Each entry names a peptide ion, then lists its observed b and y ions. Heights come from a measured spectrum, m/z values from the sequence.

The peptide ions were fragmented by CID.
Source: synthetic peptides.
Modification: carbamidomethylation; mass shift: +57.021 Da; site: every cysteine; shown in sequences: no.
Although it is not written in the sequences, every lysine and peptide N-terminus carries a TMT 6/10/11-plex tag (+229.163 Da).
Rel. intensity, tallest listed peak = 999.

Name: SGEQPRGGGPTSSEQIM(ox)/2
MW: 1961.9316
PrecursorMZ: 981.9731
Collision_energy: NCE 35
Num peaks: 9
503.2663 143 b3
631.3249 143 b4
778.8787 214 b14²⁺
842.9080 999 b15²⁺
884.4788 143 b6
899.4501 999 b16²⁺
908.4030 71 y8
941.5002 500 b7
1332.6212 143 y13

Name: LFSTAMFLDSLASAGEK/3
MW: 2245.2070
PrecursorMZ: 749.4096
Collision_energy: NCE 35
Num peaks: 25
343.2543 28 b1
376.2757 394 y1
396.2267 14 y6²⁺
490.3227 42 b2
496.2847 14 y8²⁺
505.3183 239 y2
562.3398 999 y3
577.3547 42 b3
610.3402 42 y10²⁺
633.3769 197 y4
678.4024 183 b4
683.8744 127 y11²⁺
720.4089 563 y5
791.4460 211 y6
835.4371 267 y14²⁺
878.9531 42 y15²⁺
880.4800 113 b6
904.5301 56 y7
952.4873 28 y16²⁺
1027.5485 56 b7
1140.6324 28 b8
1255.6594 113 b9
1342.6914 42 b10
1366.7416 14 y11
1526.8126 14 b12

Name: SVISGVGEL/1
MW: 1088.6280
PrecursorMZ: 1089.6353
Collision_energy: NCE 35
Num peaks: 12
317.2022 50 b1
416.2707 240 b2
417.2344 10 y4
529.3547 410 b3
561.2878 10 y6
616.3867 320 b4
673.4082 569 b5
674.3719 40 y7
772.4766 889 b6
773.4404 50 y8
829.4981 300 b7
958.5406 999 b8

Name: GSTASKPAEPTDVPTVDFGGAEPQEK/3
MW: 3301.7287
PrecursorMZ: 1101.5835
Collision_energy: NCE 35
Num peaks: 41
376.2757 60 y1
495.8029 60 b6²⁺
505.3183 40 y2
546.3085 40 b4
579.8478 50 b8²⁺
633.3769 20 y3
644.3691 230 b9²⁺
653.8275 10 y10²⁺
692.8954 20 b10²⁺
703.3617 10 y11²⁺
730.4297 300 y4
800.9328 999 b12²⁺
802.4119 490 y13²⁺
850.4670 470 b13²⁺
851.9461 320 y14²⁺
859.4723 50 y5
898.9933 30 b14²⁺
930.5094 20 y6
949.5172 60 b15²⁺
987.5308 60 y7
990.5984 160 b6
1008.5098 20 y17²⁺
1044.5522 80 y8
1056.5649 280 b17²⁺
1073.0311 20 y18²⁺
1087.6511 30 b7
1130.0991 40 b18²⁺
1157.0760 20 y20²⁺
1158.6884 40 b8
1191.6207 80 y9
1222.6392 50 b21²⁺
1287.7308 400 b9
1306.6477 50 y10
1399.7161 10 b24²⁺
1405.7161 10 y11
1465.2634 50 y24²⁺
1508.7794 10 y25²⁺
1600.8583 20 b12
1603.8165 80 y13
1699.9266 30 b13
1702.8849 70 y14

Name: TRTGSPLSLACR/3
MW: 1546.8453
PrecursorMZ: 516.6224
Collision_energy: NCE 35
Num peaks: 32
175.1190 120 y1
203.5970 30 y3²⁺
244.1631 70 b2²⁺
294.6870 30 b3²⁺
303.6550 10 y5²⁺
323.1977 50 b4²⁺
331.2179 30 b1
335.1496 90 y2
366.7137 200 b5²⁺
406.1867 380 y3
408.7234 90 y7²⁺
415.2401 80 b6²⁺
452.2395 10 y8²⁺
471.7821 210 b7²⁺
480.7502 110 y9²⁺
519.2708 40 y4
571.8402 430 b9²⁺
588.3667 40 b3
606.3028 829 y5
607.3588 999 b10²⁺
609.3246 40 y11²⁺
645.3881 20 b4
687.3741 410 b11²⁺
719.3868 170 y6
732.4202 30 b5
816.4396 340 y7
903.4717 20 y8
942.5570 20 b7
960.4931 40 y9
1029.5890 30 b8
1061.5408 30 y10
1213.7102 10 b10